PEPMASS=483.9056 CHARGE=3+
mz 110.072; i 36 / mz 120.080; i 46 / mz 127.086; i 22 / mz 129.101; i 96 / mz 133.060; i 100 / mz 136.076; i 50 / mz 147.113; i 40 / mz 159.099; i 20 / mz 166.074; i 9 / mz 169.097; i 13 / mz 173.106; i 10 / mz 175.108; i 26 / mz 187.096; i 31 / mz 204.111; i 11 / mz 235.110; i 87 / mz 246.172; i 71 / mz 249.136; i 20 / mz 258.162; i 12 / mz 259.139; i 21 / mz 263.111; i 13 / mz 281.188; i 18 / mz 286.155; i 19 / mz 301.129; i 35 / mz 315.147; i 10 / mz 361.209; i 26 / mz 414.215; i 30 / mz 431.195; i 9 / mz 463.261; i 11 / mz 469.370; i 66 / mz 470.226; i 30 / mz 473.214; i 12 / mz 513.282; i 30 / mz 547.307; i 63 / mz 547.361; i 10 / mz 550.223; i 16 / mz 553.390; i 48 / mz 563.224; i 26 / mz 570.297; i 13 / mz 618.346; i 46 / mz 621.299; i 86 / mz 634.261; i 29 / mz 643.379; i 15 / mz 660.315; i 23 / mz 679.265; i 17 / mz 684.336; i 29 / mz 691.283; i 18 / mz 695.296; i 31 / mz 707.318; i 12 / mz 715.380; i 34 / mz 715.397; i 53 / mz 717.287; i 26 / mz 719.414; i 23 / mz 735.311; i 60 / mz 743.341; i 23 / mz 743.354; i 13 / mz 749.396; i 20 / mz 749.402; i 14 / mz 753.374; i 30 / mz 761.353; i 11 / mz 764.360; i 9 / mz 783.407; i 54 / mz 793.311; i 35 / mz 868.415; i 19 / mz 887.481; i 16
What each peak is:
110.072  imm. H
120.080  imm. F
129.101  y1-H2O
136.076  imm. Y
147.113  y1
235.110  a2
361.209  y3
470.226  internal PASVD
473.214  internal YHAT
547.307  y5
563.224  b4
618.346  y6
634.261  b5
707.318  a6
715.397  y7
735.311  b6
887.481  y9
Ranking:
  DFYHATPASVDVK (prob. 0.99)
Molecular formula: C66H96N16O21; Calculated mass: 1448.6936 Da; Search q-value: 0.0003; Precursor neutral mass: 1448.695 Da; Residues whose order the peaks leave open: D1-H4, S9-V10, D11-V12

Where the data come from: The digestion used trypsin.